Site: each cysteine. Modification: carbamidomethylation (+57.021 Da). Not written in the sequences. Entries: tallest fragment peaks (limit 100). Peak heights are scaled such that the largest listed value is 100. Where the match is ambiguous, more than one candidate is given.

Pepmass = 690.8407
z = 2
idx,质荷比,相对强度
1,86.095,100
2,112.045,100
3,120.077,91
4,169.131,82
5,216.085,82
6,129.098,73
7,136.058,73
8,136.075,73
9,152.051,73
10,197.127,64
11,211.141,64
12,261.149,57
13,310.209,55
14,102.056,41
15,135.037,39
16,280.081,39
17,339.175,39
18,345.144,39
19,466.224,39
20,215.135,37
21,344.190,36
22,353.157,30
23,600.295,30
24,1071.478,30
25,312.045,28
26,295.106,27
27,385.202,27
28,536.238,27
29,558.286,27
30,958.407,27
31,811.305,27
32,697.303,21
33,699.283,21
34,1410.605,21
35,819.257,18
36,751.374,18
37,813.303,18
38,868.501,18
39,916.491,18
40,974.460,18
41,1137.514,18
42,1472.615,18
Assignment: LPVIFM[Oxidation]CENNK
How sure: 0.90
Monoisotopic mass: 1379.6577 Da | Mass error: +6.6 ppm | Share of listed intensity explained: 19% | Cleavages seen: 3 of 10 | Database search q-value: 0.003 | Residues the ladder does not order: L1-P2, I4-F5, M6-K11
Annotated peaks: L/I immonium 86.095 | E immonium 102.056 | b2 211.141 | b3 310.209 | y8^2+ 536.238 | y6 811.305 | y8 1071.478

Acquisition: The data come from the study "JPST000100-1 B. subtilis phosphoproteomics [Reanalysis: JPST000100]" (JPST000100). Material from Bacillus subtilis was analysed. Recorded for this sample: extract: phosphopeptide enrichment. Enzyme used for proteolysis: trypsin. The instrument in this experiment was TripleTOF 5600.